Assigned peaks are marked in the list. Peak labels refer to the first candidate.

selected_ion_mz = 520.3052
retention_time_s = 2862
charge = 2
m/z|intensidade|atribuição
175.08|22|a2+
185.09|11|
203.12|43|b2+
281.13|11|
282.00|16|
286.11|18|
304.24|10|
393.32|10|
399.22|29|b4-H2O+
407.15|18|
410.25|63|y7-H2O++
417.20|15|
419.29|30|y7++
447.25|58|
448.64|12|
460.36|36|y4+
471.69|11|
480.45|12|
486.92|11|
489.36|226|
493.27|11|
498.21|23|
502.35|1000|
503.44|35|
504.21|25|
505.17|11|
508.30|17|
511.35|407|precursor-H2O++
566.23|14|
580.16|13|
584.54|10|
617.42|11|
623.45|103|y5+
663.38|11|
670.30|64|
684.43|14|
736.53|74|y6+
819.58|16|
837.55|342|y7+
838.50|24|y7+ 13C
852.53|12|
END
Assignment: TTTLYSILK, 99%
Modifications: none | Calculated monoisotopic mass: 1038.5961 Da | Intensity explained: 40% | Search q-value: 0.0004

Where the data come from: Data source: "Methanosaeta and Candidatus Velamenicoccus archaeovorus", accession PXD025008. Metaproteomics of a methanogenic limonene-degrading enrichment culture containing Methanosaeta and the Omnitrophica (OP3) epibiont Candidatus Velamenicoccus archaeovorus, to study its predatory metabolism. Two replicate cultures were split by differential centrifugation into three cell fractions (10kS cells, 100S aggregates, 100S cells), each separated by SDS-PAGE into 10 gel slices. Sample details: run type: fraction series; organism: Methanosaeta and Candidatus Velamenicoccus archaeovorus (enrichment culture); material: cells; medium: methanogenic medium with limonene as carbon source; extract: 10 000 S pellet (10kS cells); fraction: gel slice 02. Digestion: trypsin. Acquisition details: instrument LTQ Orbitrap Velos, fragmentation CID. Fragment masses are of low resolution, good to about 0.5 m/z.